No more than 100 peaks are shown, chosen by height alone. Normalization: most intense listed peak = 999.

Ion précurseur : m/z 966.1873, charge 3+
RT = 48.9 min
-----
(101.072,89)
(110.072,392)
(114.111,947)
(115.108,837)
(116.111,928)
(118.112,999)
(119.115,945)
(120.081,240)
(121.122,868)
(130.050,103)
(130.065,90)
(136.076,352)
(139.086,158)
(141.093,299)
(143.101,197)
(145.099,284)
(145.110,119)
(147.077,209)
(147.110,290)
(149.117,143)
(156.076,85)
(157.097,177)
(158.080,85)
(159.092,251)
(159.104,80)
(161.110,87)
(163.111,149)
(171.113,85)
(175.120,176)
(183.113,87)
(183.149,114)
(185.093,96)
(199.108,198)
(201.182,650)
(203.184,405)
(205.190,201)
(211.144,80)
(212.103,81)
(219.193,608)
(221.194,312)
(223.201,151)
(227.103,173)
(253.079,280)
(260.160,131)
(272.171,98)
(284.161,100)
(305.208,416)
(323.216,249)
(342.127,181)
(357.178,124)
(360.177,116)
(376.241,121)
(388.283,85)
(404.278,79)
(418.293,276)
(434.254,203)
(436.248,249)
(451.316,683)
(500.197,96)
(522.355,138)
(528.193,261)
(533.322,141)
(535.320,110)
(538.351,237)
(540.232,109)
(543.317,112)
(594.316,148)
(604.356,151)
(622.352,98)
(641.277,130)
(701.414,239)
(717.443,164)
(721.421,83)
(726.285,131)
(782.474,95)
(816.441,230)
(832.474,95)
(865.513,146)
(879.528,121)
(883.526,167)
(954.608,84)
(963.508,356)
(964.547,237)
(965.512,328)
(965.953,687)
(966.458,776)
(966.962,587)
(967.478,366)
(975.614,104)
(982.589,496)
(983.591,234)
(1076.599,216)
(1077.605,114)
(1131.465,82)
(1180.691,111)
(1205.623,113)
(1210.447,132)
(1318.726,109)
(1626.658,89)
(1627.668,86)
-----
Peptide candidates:
1) K[iTRAQ8plex]YSVTVPTPEDGEILFDYSK[iTRAQ8plex]: very strong
PTMs: an iTRAQ 8-plex tag on K1 and an iTRAQ 8-plex tag on K20; Matched intensity: 40%; Cleavages seen: 11 of 19; From protein: Glucose-6-phosphate isomerase (C7M84_016420, A0A423SN06); Protein positions: 65-84; Organism: Penaeus vannamei; Residues whose order the peaks leave open: K1-V4, P7-T8, P9-G12, E13-I14
Peaks accounted for: y1 +K[iTRAQ8plex] = 451.316, y2 +S = 538.351, y3 +Y = 701.414, y4 +D = 816.441, y5 +F = 963.508, y6 +L = 1076.599, y8 +EI = 1318.726, b4 = 782.474, b5 +T = 883.526, b6 +V = 982.589, b8 +PT = 1180.691, b5-H2O = 865.513, PED internal = 342.127, PEDGE internal = 528.193, PTPED internal = 540.232, PEDGEI internal = 641.277, imm(Y) = 136.076, tag reporter = 114.111, tag reporter = 115.108, tag reporter = 116.111, tag reporter = 118.112, tag reporter = 119.115, tag reporter = 121.122, b6 isotope = 983.591, y6 isotope = 1077.605

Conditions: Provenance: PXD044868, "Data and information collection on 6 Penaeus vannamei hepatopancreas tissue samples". The sample material stems from Penaeus vannamei. Recorded for this sample: material: hepatopancreas; treatment: white spot syndrome virus infection; time: 12 h post infection. Enzyme used for proteolysis: trypsin. Measurements were performed with Q Exactive HF as the instrument.